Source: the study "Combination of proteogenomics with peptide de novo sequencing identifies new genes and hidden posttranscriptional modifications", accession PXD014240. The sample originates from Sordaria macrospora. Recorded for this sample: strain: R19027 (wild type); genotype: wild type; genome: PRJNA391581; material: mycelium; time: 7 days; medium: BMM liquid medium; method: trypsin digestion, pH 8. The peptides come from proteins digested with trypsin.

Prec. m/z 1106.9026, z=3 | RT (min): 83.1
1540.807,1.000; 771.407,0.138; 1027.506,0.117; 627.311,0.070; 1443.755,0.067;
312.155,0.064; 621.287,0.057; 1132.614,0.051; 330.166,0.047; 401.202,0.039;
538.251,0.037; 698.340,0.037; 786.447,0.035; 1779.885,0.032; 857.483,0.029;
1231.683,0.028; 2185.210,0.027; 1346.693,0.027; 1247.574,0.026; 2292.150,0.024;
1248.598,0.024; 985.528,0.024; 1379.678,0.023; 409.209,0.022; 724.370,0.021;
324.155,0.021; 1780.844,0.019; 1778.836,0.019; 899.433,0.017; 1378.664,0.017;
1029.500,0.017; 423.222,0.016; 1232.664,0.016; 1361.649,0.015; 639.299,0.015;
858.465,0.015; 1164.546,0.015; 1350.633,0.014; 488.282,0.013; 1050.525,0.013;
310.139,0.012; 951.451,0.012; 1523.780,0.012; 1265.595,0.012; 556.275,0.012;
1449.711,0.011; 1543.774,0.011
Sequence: DTIAPSKADQPPEVDTLPPDVFQAGQLELAR
Confidence: firm
Other contenders: none in contention
Modifications: none; Calculated monoisotopic mass: 3317.6780 Da; Bonds covered: 15 of 30; Protein: Mediator of RNA polymerase II transcription subunit 21 (SMACR_01727, A0A8S9A278); Protein's organism: Sordaria macrospora; Measured neutral mass: 3317.686 Da; Stretches of unproven order: D1-I3, P5-D9, P11-E13, D15-L17, G25-L27, E28-R31
Fragment matches:
y14: 1540.807
b10: 1027.506
int(PSKADQ): 627.311
y13: 1443.755
b3-H2O: 312.155
y10: 1132.614
b3: 330.166
b4: 401.202
int(PPEVD): 538.251
y7: 786.447
y8: 857.483
y11: 1231.683
y12: 1346.693
y21: 2292.150
y9: 985.528
int(PPDV): 409.209
int(PPE): 324.155
b9: 899.433
int(PPEV): 423.222
int(PPEVDT): 639.299
b13: 1350.633
y4: 488.282
int(PPD): 310.139
y14-NH3: 1523.780
int(PPDVF): 556.275
b14: 1449.711